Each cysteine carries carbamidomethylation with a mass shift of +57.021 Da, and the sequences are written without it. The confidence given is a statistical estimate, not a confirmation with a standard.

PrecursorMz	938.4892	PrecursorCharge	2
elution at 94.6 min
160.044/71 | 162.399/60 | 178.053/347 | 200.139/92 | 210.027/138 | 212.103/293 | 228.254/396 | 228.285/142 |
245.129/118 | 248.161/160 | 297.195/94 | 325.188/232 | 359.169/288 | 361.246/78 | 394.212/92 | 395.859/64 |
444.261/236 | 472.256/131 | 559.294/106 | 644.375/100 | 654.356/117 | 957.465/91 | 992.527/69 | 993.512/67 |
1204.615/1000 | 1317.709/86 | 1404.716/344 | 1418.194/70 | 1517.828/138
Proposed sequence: FPNISLPDNVSTTEITK
Confidence: 0.95
Alternative assignments: none found
Chemical formula: C83H134N20O29 | Theoretical neutral mass: 1874.9626 Da | Error: +0.7 ppm | Matched intensity: 65% | Cleavages seen: 8 of 16 | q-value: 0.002 | Neutral mass: 1874.964 Da | Order taken from the database: F1-P2, P7-D8, N9-E14, T16-K17
Identified fragments: int. PN at 212.103, b2 at 245.129, y2 at 248.161, int. PNI at 325.188, b3 at 359.169, y3 at 361.246, a4 at 444.261, b4 at 472.256, b5 at 559.294, b6-18 at 654.356, y9 at 992.527, y11 at 1204.615, y12 at 1317.709, y13 at 1404.716, y14 at 1517.828

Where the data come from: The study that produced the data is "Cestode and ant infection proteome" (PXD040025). This sample is of Temnothorax nylanderi origin. The protease used was trypsin. Which instrument and fragmentation? Q Exactive HF and HCD.